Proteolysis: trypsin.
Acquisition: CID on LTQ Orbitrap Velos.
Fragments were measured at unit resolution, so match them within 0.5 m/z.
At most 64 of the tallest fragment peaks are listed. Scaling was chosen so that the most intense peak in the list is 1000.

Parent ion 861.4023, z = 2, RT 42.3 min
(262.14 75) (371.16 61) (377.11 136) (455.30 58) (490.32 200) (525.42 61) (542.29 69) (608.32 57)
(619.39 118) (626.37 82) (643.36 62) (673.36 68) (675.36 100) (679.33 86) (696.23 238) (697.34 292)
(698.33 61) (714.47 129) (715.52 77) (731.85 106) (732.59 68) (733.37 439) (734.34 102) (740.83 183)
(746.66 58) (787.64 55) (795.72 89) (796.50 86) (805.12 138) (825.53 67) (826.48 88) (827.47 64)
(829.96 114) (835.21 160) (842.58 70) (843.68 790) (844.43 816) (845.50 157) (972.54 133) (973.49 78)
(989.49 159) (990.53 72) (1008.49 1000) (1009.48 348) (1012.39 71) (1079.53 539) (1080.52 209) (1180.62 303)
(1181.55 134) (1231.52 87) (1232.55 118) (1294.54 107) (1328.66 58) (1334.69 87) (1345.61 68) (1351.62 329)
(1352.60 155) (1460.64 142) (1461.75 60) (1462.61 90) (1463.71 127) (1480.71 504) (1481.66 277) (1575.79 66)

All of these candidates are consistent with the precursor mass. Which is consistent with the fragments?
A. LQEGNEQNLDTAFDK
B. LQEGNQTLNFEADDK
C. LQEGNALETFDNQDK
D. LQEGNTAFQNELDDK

(D)
Matched b and y ions: 12 for A, 13 for B, 12 for C and 22 for D.

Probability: 0.99
Fragment annotation: 262.14 (y_2) | 377.11 (y_3) | 490.32 (y_4) | 619.39 (y_5) | 733.37 (y_6) | 1008.49 (y_8) | 1079.53 (y_9) | 1180.62 (y_10) | 1294.54 (y_11) | 1351.62 (y_12) | 1480.71 (y_13) | 740.83 (y_13^2) | 805.12 (y_14^2) | 371.16 (b_3) | 542.29 (b_5) | 643.36 (b_6) | 714.47 (b_7) | 989.49 (b_9) | 1232.55 (b_11) | 1345.61 (b_12) | 1460.64 (b_13) | 1575.79 (b_14) | 1334.69 (y_12-17) | 1462.61 (y_13-18) | 1463.71 (y_13-17) | 731.85 (y_13-18^2) | 525.42 (b_5-17) | 626.37 (b_6-17) | 697.34 (b_7-17) | 972.54 (b_9-17) | 1328.66 (b_12-17) | 844.43 (b_8-17 or y_7-17) | 698.33 (b_7-17 M+1) | 715.52 (b_7 M+1) | 734.34 (y_6 M+1) | 973.49 (b_9-17 M+1) | 1009.48 (y_8 M+1) | 1080.52 (y_9 M+1) | 1181.55 (y_10 M+1) | 1352.60 (y_12 M+1) | 1461.75 (b_13 M+1) | 1481.66 (y_13 M+1)